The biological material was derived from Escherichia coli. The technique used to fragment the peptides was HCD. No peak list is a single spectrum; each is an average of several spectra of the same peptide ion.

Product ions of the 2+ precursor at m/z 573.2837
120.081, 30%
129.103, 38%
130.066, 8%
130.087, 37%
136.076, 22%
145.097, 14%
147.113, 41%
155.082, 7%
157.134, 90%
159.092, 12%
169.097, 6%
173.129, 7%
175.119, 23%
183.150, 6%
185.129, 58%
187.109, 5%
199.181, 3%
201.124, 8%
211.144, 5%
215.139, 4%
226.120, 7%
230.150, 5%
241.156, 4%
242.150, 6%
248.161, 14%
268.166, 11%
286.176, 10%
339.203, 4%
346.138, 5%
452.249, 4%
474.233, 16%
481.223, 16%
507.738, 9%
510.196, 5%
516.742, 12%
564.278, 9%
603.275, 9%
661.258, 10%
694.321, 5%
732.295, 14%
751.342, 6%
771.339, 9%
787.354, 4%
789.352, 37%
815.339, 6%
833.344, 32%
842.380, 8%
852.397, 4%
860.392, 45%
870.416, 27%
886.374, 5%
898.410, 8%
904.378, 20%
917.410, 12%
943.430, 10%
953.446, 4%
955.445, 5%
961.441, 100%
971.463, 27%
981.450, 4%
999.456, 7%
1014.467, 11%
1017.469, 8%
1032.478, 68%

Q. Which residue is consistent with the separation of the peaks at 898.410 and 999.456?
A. For a gap of 101.046, the match is threonine (T), with residue mass 101.048.

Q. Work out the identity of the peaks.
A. {"147.113": "y1", "248.161": "y2", "452.249": "y4", "603.275": "y5", "789.352": "y6", "860.392": "y7", "961.441": "y8", "481.223": "y8^2", "1032.478": "y9", "516.742": "y9^2", "185.129": "b2", "286.176": "b3", "694.321": "b6", "751.342": "b7", "898.410": "b8", "999.456": "b9", "129.103": "y1-H2O", "130.087": "y1-NH3", "230.150": "y2-H2O", "771.339": "y6-H2O", "842.380": "y7-H2O", "943.430": "y8-H2O", "1014.467": "y9-H2O", "507.738": "y9-H2O^2", "268.166": "b3-H2O", "339.203": "b4-H2O", "981.450": "b9-H2O", "157.134": "a2", "870.416": "a8", "971.463": "a9", "564.278": "prec-H2O^2", "510.196": "int. TAWE(+21.98)", "120.081": "imm(F)", "159.092": "imm(W)"}

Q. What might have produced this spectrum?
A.
#1 LATAWEGFTK plus a sodium ion in place of a proton (+21.982 Da), site not determined, 99%

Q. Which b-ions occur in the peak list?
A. b2, b3, b6, b7, b8 and b9.

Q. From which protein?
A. Formate acetyltransferase 1 (pflB, P09373), residues 8 to 17.